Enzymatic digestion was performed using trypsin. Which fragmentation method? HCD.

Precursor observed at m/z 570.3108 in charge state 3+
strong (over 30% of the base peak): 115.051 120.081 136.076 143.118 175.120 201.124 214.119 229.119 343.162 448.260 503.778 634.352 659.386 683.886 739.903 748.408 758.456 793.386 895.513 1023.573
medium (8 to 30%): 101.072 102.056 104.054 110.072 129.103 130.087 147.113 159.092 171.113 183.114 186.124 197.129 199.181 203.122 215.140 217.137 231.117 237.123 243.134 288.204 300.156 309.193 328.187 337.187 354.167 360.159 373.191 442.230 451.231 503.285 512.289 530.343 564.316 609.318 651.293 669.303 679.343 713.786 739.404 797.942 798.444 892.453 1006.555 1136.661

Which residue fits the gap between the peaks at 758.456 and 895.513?
The residue matching the gap of 137.057 is histidine (H), residue mass 137.059.

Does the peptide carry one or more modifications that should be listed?
Yes: carbamylation on the N-terminus.

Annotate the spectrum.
{"y1 +R": 175.120, "y4 +NLK": 530.343, "y5 +E": 659.386, "y6 +V": 758.456, "y7 +H": 895.513, "y7++": 448.260, "y8 +Q": 1023.573, "y8++": 512.289, "y9 +I": 1136.661, "y10++ +M": 634.352, "y11++ +V": 683.886, "y12++ +E": 748.408, "y13++ +V": 797.942, "b1 +[+43.0058]-A": 115.051, "b2 +V": 214.119, "b3 +E": 343.162, "b4 +V": 442.230, "y8-NH3": 1006.555, "y8-H2O++": 503.285, "y8-NH3++": 503.778, "y12-H2O++": 739.404, "a2": 186.124, "int(VE-CO)": 201.124, "int(VM-CO)": 203.122, "int(VE)": 229.119, "int(VM)": 231.117, "int(VEV)": 328.187, "int(EVM)": 360.159, "int(MIQ)": 373.191, "immonium Q": 101.072, "immonium E": 102.056, "immonium M": 104.054, "immonium H": 110.072, "y12-H2O++ M+1": 739.903, "y13++ M+1": 798.444}

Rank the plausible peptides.
[+43.0058]-AVEVMIQHVENLKR (99%)